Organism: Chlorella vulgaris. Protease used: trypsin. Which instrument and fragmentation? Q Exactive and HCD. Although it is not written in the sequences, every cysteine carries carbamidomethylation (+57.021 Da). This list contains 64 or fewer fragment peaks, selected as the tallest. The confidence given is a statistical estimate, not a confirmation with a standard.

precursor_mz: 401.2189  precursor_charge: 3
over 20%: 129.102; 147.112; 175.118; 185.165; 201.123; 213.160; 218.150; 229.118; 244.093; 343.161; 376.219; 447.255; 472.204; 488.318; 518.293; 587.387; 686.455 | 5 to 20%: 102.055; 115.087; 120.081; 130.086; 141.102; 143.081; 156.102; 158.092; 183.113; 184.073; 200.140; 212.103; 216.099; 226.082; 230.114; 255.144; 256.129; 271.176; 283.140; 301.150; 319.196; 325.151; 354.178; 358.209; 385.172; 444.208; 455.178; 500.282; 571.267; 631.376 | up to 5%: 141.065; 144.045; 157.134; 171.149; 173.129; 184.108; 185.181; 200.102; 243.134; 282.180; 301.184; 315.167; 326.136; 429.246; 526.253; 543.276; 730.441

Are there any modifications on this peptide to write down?
No modification to report.

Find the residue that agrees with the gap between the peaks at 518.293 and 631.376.
The spacing comes out at 113.083. That corresponds to leucine or isoleucine (L/I), residue mass 113.084.

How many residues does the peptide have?
It contains 12 residues.

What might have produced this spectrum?
DINEVIAAGTAK
Match confidence: 99%

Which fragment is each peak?
immonium E 102.055, internal-AA-CO 115.087, y1-H2O 129.102, y1-NH3 130.086, internal-AA 143.081, y1 147.112, internal-VI-CO 185.165, internal-AAG 200.102, y2-H2O 200.140, a2 201.123, internal-AGT-H2O 212.103, internal-VI 213.160, internal-NE-CO 216.099, y2 218.150, internal-NE-H2O 226.082, b2 229.118, internal-AGT 230.114, internal-NE 244.093, internal-AAGT 301.150, y3-H2O 301.184, a3 315.167, y3 319.196, b3-H2O 325.151, b3-NH3 326.136, b3 343.161, y4-H2O 358.209, y4 376.219, y5-H2O 429.246, a4 444.208, y5 447.255, b4-NH3 455.178, b4 472.204, y6-H2O 500.282, y6 518.293, a5 543.276, b5 571.267, y7 631.376, y8 730.441

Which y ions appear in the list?
y1, y2, y3, y4, y5, y6, y7 and y8.

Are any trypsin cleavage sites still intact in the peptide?
No missed sites.